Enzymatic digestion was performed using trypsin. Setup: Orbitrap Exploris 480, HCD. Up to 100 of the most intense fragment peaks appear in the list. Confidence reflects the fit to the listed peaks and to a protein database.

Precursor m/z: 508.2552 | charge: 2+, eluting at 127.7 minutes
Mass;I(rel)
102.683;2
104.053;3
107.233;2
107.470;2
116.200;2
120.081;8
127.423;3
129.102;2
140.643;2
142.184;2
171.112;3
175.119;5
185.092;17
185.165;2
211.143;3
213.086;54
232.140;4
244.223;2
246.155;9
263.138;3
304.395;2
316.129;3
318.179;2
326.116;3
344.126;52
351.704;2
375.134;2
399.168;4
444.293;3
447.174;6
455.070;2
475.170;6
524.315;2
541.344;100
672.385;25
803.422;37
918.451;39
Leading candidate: PDMMPLVGR
Conf.: confident
Molecular formula: C43H74N12O12S2 | Calculated monoisotopic mass: 1014.4991 Da | Share of listed intensity explained: 86% | Bond coverage: 7 of 8 | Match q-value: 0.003
Marked peaks:
immonium M: 104.053
y1: 175.119
a2: 185.092
int PL: 211.143
b2: 213.086
y2: 232.140
a3: 316.129
b3-H2O: 326.116
b3: 344.126
y4: 444.293
a4: 447.174
b4: 475.170
y5-NH3: 524.315
y5: 541.344
y6: 672.385
y7: 803.422
y8: 918.451